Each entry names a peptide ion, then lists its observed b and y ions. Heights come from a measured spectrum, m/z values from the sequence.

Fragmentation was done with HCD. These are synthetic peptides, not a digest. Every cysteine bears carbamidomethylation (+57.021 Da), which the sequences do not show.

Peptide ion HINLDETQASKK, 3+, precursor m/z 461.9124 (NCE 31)
> 147.11 28 y1
> 217.14 3 y4++
> 251.15 42 b2
> 275.21 11 y2
> 281.17 6 y5++
> 297.16 13 b5++
> 331.70 25 y6++
> 361.68 6 b6++
> 362.24 27 y3
> 365.19 45 b3
> 396.22 13 y7++
> 412.20 15 b7++
> 433.28 85 y4
> 453.73 10 y8++
> 478.28 62 b4
> 510.27 4 y9++
> 561.34 46 y5
> 567.29 18 y10++
> 593.30 100 b5
> 623.84 11 y11++
> 662.38 41 y6
> 722.35 68 b6
> 791.43 16 y7
> 823.39 13 b7
> 906.45 13 y8

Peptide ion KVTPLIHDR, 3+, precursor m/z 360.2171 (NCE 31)
> 175.12 91 y1
> 214.11 31 y3++
> 228.17 2 b2
> 270.65 8 y4++
> 290.15 26 y2
> 327.19 7 y5++
> 329.22 8 b3
> 375.72 62 y6++
> 426.24 10 y7++
> 427.20 100 y3
> 539.36 7 b5
> 540.29 90 y4
> 653.37 43 y5
> 750.43 50 y6

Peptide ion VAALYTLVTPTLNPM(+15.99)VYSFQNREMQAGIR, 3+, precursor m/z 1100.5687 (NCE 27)
> 171.11 8 b2
> 175.12 12 y1
> 242.15 31 b3
> 355.23 20 b4
> 518.30 16 b5
> 619.34 13 b6
> 732.43 18 b7
> 831.50 12 b8
> 932.55 6 b9
> 1184.58 83 y20++
> 1235.10 100 y21++
> 1284.64 62 y22++
> 1341.18 20 y23++
> 1391.70 38 y24++
> 1473.24 12 y25++

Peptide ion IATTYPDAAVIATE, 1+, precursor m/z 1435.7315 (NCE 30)
> 185.13 17 b2
> 249.11 11 y2
> 286.18 21 b3
> 320.15 5 y3
> 387.22 11 b4
> 433.23 4 y4
> 550.29 43 b5
> 647.34 6 b6
> 833.40 16 b8
> 886.45 100 y9
> 904.44 41 b9
> 1003.51 33 b10
> 1116.59 6 b11

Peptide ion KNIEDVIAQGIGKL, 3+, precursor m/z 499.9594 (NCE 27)
> 132.10 7 y1
> 215.65 1 y4++
> 243.14 1 b4++
> 243.15 1 b2
> 244.17 1 y5++
> 260.20 5 y2
> 300.65 1 b5++
> 308.19 7 y6++
> 317.22 20 y3
> 343.71 10 y7++
> 350.19 4 b6++
> 356.23 5 b3
> 400.26 4 y8++
> 406.73 9 b7++
> 430.30 8 y4
> 442.25 7 b8++
> 485.27 4 b4
> 487.32 55 y5
> 506.28 1 b9++
> 534.79 4 b10++
> 600.30 21 b5
> 615.38 18 y6
> 628.37 5 y12++
> 683.89 1 b13++
> 686.42 53 y7
> 699.37 100 b6
> 799.50 7 y8
> 812.45 43 b7
> 883.49 11 b8
> 1011.55 1 b9
> 1068.57 3 b10
> 1181.65 2 b11
> 1238.67 1 b12

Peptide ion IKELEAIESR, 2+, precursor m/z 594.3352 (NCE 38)
> 175.12 11 y1
> 242.19 14 b2
> 262.15 39 y2
> 371.23 20 b3
> 391.19 8 y3
> 484.31 1 b4
> 504.28 9 y4
> 537.79 17 y9++
> 575.31 38 y5
> 613.36 1 b5
> 684.39 2 b6
> 704.36 38 y6
> 797.48 1 b7
> 817.44 60 y7
> 946.48 100 y8
> 1074.58 7 y9

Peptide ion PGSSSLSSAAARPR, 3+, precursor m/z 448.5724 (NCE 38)
> 155.08 33 b2
> 175.12 20 y1
> 242.11 9 b3
> 250.16 2 y4++
> 272.17 20 y2
> 285.68 2 y5++
> 321.20 4 y6++
> 364.71 8 y7++
> 408.23 19 y8++
> 464.77 16 y9++
> 508.29 26 y10++
> 551.80 27 y11++
> 570.35 9 y5
> 595.32 34 y12++
> 623.83 100 y13++
> 641.38 10 y6
> 728.42 16 y7
> 815.45 34 y8
> 928.53 4 y9
> 1015.56 2 y10

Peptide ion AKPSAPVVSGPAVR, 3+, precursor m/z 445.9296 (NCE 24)
> 175.12 3 y1
> 200.14 10 b2
> 221.64 29 y4++
> 228.13 1 b5++
> 250.15 8 y5++
> 274.19 2 y2
> 276.66 29 b6++
> 293.67 9 y6++
> 297.19 1 b3
> 326.19 7 b7++
> 343.20 6 y7++
> 345.22 5 y3
> 375.73 6 b8++
> 384.22 2 b4
> 419.25 3 b9++
> 441.26 5 y9++
> 442.28 40 y4
> 447.76 1 b10++
> 455.26 14 b5
> 476.78 1 y10++
> 496.28 1 b11++
> 499.30 41 y5
> 552.31 6 b6
> 568.82 8 y12++
> 586.33 100 y6
> 632.87 1 y13++
> 651.38 62 b7
> 685.40 24 y7
> 750.45 10 b8
> 784.47 2 y8
> 837.48 1 b9
> 881.52 3 y9
> 894.50 1 b10
> 952.56 1 y10
> 1039.59 1 y11

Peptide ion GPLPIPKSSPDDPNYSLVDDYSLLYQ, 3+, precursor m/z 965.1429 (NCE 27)
> 147.08 81 y1
> 155.08 4 b2
> 268.17 10 b3
> 310.14 100 y2
> 365.22 2 b4
> 423.22 8 y3
> 478.30 28 b5
> 708.36 3 b14++
> 789.89 8 b15++
> 833.41 3 b16++
> 939.49 10 b18++
> 1054.51 11 b20++
> 1136.04 3 b21++
> 1179.56 4 b22++
> 1204.62 14 b12
> 1228.61 8 y10
> 1292.64 4 b24++

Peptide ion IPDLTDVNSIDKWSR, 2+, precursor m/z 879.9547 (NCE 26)
> 175.12 8 y1
> 326.17 19 b3
> 448.23 7 y3
> 576.33 31 y4
> 655.33 17 b6
> 660.83 7 y11++
> 717.37 19 y12++
> 774.89 31 y13++
> 823.41 100 y14++
> 891.47 6 y7
> 1005.51 23 y8
> 1104.58 19 y9
> 1219.61 19 y10
> 1320.65 8 y11

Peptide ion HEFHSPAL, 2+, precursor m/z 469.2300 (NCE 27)
> 132.10 4 y1
> 203.14 5 y2
> 267.11 13 b2
> 276.12 4 b4++
> 300.19 60 y3
> 319.64 18 b5++
> 368.16 21 b6++
> 387.22 15 y4
> 403.68 100 b7++
> 414.18 9 b3
> 551.24 14 b4
> 638.27 46 b5
> 671.35 6 y6
> 800.39 9 y7
> 806.36 6 b7